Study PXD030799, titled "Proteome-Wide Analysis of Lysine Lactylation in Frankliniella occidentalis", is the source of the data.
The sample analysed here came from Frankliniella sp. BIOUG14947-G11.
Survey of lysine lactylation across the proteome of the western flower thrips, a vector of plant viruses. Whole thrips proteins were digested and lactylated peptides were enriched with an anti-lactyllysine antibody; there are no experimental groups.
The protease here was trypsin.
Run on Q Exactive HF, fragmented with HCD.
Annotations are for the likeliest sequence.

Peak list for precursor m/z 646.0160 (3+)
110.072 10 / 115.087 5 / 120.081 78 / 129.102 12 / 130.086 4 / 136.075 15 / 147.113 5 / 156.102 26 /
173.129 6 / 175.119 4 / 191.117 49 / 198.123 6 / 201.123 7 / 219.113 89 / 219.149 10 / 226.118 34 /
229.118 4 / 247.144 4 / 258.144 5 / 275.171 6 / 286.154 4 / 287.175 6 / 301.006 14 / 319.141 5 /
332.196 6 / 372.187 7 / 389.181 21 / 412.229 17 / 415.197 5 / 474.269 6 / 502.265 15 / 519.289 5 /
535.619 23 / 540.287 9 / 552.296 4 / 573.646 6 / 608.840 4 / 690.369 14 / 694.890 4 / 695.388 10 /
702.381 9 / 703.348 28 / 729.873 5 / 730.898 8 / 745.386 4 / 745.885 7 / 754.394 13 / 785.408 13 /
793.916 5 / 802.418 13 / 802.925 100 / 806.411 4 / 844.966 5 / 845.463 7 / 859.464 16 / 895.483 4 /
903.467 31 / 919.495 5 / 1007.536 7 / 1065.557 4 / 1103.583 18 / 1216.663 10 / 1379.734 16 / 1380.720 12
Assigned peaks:
mz,ion
147.113,y1
275.171,y2
412.229,y3
540.287,y4
703.348,y5
802.418,y6
903.467,y7
1103.583,y8
552.296,y8^2
1216.663,y9
608.840,y9^2
1379.734,y10
690.369,y10^2
754.394,y11^2
802.925,y12^2
535.619,y12^3
859.464,y13^2
219.113,b2
332.196,b3
129.102,y1-H2O
130.086,y1-NH3
258.144,y2-NH3
745.386,y11-H2O^2
745.885,y11-NH3^2
793.916,y12-H2O^2
191.117,a2
173.129,internal-TV-CO
198.123,internal-PQ-CO
201.123,internal-TV
226.118,internal-PQ
389.181,internal-PQY
502.265,internal-LPQY
702.381,internal-PQYLK(+72.02)
110.072,imm H
120.081,imm F
136.075,imm Y
Peptide candidates: {"FALPQYLK(+72.02)TVYQHQK": "good"}
Chemical formula: C92H138N22O24
Precursor error: +0.4 ppm
Backbone bonds with an ion: 13 of 14
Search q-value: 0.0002
Residues whose order the peaks leave open: F1-A2